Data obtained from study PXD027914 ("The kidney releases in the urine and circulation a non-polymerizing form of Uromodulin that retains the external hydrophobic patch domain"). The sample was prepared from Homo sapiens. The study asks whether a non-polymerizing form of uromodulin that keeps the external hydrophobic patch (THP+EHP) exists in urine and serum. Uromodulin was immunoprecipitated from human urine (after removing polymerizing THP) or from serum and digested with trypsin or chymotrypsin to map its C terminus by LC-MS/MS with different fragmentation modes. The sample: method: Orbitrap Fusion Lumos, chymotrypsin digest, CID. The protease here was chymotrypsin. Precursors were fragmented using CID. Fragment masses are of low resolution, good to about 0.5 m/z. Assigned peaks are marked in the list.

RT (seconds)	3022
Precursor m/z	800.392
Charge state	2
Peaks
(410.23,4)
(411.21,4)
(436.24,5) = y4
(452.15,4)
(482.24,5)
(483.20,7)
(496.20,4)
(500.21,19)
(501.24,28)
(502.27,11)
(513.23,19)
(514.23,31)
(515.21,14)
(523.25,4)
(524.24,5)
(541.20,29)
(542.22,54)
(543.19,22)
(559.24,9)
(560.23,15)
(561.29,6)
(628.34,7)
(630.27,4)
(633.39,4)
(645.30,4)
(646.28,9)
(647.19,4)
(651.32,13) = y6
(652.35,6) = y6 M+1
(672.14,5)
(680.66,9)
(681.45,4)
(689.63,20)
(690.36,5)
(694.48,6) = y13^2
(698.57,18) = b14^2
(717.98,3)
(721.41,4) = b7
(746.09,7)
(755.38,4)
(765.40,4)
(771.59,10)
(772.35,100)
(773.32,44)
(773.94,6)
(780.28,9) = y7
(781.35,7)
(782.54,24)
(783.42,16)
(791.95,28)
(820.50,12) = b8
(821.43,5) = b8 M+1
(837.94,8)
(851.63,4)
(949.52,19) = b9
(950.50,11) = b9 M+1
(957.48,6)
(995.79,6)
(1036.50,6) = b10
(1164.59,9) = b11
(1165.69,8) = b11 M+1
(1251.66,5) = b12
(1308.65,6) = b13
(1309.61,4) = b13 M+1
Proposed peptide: VLGNTHVVESQSGSW
Conf.: confident
Runners-up: none
Modifications: none | Elemental formula: C69H106N20O24 | Intensity explained: 19% | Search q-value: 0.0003 | From protein: Vitelline membrane outer layer protein 1 homolog (VMO1, Q7Z5L0) | Protein's organism: Homo sapiens | Termini: one end was not made by the enzyme | Residues whose order the peaks leave open: V1-L2, G3-V7